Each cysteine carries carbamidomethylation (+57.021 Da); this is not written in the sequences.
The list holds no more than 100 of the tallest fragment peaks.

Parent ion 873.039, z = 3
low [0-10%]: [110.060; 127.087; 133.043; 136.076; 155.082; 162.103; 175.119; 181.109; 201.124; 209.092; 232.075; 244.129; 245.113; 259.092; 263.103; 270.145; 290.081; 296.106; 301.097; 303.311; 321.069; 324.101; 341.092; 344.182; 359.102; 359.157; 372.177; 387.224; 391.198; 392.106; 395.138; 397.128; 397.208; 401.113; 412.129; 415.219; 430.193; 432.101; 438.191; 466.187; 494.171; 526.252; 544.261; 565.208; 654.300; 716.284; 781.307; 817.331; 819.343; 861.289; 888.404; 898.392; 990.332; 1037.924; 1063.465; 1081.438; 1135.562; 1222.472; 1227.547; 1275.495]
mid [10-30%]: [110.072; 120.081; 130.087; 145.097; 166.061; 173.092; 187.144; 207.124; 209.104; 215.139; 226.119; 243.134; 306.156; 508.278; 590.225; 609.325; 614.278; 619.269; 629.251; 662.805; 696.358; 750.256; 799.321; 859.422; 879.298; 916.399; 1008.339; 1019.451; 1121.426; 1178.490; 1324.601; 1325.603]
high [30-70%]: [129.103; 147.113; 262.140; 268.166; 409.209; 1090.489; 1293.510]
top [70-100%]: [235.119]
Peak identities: 147.113: y1 | 262.140: y2 | 409.209: y3 | 508.278: y4 | 609.325: y5 | 696.358: y6 | 859.422: y7 | 1019.451: y8 | 1090.489: y9 | 1227.547: y10 | 614.278: y10(2+) | 1324.601: y11 | 662.805: y11(2+) | 173.092: b2 | 415.219: b4 | 544.261: b5 | 1063.465: b9 | 1178.490: b10 | 1293.510: b11 | 129.103: y1-H2O | 130.087: y1-NH3 | 244.129: y2-H2O | 245.113: y2-NH3 | 391.198: y3-H2O | 155.082: b2-H2O | 268.166: b3-H2O | 397.208: b4-H2O | 526.252: b5-H2O | 1275.495: b11-H2O | 145.097: a2 | 387.224: a4 | 181.109: int. HA-CO | 187.144: int. TL-CO | 201.124: int. TV | 207.124: int. PH-CO | 209.104: int. HA | 215.139: int. TL | 232.075: int. CA | 235.119: int. PH | 243.134: int. LE | 259.092: int. EE | 263.103: int. FD | 290.081: int. EC | 296.106: int. CY-CO | 306.156: int. PHA | 321.069: int. CC | 324.101: int. CY | 344.182: int. TLE | 359.157: int. KDD | 372.177: int. LEE | 392.106: int. CCA | 395.138: int. ACY | 430.193: int. AKDD | 466.187: int. PHAC | 629.251: int. PHACY | 716.284: int. PHACYS | 110.072: imm(H) | 120.081: imm(F) | 133.043: imm(C(cam)) | 136.076: imm(Y) | 1325.603: y11 isotope
Suggested sequence: ATLEECCAKDDPHACYSTVFDK
Conf.: 99%
Monoisotopic mass: 2616.0931 Da
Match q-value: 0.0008
Source protein: Albumin (ALB, P02769)
Protein positions: 378-399
Precursor neutral mass: 2616.095 Da
Residues whose order the peaks leave open: A1-T2, L3-E4, C6-K9

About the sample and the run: Taxonomy: Mus musculus. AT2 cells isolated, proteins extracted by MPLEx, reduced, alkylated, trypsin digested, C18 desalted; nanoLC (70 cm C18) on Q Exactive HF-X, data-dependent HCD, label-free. Sample conditions: strain: C57BL/6J; material: isolated lung alveolar type 2 cells; genotype: Sftpc I73T knock-in (I73T/CreERT). The protease used was trypsin. Fragmentation was done with HCD.